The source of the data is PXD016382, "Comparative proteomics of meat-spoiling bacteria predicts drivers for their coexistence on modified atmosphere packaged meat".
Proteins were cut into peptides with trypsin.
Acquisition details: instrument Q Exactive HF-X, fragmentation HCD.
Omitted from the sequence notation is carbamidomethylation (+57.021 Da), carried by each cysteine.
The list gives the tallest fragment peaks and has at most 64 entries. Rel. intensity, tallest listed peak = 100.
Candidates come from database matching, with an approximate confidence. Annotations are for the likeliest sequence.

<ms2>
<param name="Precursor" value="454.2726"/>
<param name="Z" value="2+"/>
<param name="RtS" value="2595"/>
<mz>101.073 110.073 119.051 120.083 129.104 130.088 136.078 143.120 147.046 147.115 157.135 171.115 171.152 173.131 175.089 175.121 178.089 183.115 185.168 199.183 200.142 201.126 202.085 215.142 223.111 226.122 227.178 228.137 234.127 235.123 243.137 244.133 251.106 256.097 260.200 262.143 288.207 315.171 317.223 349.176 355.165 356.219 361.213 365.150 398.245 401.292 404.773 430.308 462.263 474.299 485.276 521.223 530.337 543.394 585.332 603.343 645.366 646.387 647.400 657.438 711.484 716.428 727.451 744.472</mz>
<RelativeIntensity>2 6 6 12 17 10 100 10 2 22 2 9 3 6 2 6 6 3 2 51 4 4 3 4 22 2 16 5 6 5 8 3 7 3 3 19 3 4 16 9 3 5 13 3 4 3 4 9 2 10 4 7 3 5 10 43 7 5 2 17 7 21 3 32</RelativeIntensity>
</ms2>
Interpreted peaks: 147.115 is y1 +K; 260.200 is y2 +I; 317.223 is y3 +G; 430.308 is y4 +I; 543.394 is y5 +L; 657.438 is y6 +N; 744.472 is y7 +S; 251.106 is b2 +YS; 365.150 is b3 +N; 129.104 is y1-H2O; 130.088 is y1-NH3; 727.451 is y7-NH3; 223.111 is a2; 315.171 is int SNL; 398.245 is int NLIG; 136.078 is immonium Y
Best hit: YSNLIGIK (near certain)
Cleavages seen: 7 of 7; Protein match: Glycoside hydrolase family 73 protein (RAK27_02115, A0AAW9K0Z7); Residues: 160-167; Species: Carnobacterium maltaromaticum